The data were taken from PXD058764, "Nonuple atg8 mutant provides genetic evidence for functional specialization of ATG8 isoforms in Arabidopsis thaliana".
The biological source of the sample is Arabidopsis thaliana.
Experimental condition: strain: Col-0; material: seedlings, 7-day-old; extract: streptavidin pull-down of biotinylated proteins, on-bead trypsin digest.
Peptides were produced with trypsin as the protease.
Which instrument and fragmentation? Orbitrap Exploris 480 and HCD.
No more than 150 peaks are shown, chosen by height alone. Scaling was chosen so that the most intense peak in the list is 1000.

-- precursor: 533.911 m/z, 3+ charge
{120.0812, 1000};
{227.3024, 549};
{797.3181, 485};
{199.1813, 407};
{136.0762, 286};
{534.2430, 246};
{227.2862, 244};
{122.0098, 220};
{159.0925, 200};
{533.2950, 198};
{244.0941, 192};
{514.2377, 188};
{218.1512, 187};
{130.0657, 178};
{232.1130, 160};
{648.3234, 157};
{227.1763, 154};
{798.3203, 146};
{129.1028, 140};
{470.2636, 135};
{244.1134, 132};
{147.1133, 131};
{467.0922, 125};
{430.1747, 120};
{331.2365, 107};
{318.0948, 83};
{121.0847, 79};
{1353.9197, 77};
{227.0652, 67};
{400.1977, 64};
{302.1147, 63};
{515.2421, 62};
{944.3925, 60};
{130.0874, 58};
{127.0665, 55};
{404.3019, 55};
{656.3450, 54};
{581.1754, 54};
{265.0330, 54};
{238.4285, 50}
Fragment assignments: y1 +K = 147.1133, y2 +A = 218.1512, y3 +I = 331.2365, y6 +N[+0.9840]SD = 648.3234, y7 +C[+45.9877] = 797.3181, y8 +F = 944.3925, b2 +LI = 227.1763, b4 +QD = 470.2636, b5 +W = 656.3450, y1-18 = 129.1028, y1-17 = 130.0874, a2 = 199.1813, int QD = 244.0941, int C[+45.9877]N[+0.9840] = 265.0330, int DW = 302.1147, int N[+0.9840]SD = 318.0948, int QDW = 430.1747, int C[+45.9877]N[+0.9840]SD = 467.0922, immonium F = 120.0812, immonium W = 159.0925, immonium F+i = 121.0847, y7+i = 798.3203
Peptide: LIQDWFC[+45.9877]N[+0.9840]SDIAK
ID confidence: 0.95
Modifications: methylthio (MMTS) blocking on C7 and deamidation on N8 | Calculated monoisotopic mass: 1598.7109 Da | Matched intensity: 59% | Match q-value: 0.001